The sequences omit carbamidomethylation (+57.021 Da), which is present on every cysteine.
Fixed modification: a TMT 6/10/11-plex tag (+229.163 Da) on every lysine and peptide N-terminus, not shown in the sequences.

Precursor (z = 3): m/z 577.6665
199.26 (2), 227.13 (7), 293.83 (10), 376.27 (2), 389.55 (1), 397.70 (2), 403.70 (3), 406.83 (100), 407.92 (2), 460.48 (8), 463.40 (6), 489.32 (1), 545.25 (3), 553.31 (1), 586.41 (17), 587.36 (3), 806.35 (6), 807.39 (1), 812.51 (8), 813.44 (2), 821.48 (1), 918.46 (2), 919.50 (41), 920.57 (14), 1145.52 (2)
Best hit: AQS(ph)PLLPEPLK, almost certain
PTMs: phosphorylation on S3
Molecular formula: C71[13C]8H134N15[15N]2O23P
Theoretical neutral mass: 1729.9785 Da
Error: -0.5 ppm
Cleavages seen: 5 of 10
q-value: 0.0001
Protein match: Microtubule-associated protein 6 (Map6, Q7TSJ2)
Organism: Mus musculus
Residues whose order the peaks leave open: A1-L5, P7-E8
Matched peaks: 406.83: y(5)^2, 919.50: b(6), 586.41: y(3), 920.57: b(6) M+1, 293.83: y(3)^2, 812.51: y(5), 463.40: y(6)^2, 806.35: b(5), 587.36: y(3) M+1, 545.25: parent-98^3, 403.70: b(5)^2, 813.44: y(5) M+1, 376.27: y(1), 918.46: b(7)-98, 1145.52: b(8), 489.32: y(2), 807.39: b(5) M+1, 821.48: b(6)-98

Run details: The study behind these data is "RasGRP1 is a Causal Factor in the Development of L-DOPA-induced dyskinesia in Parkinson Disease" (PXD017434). Source species: Mus musculus. The sample: material: striatum; treatment: L-DOPA; extract: phosphopeptide enrichment (Fe-NTA). For digestion, trypsin was used. Spectra were acquired by CID fragmentation; the instrument was Orbitrap Fusion. Fragment tolerance: 0.5 m/z.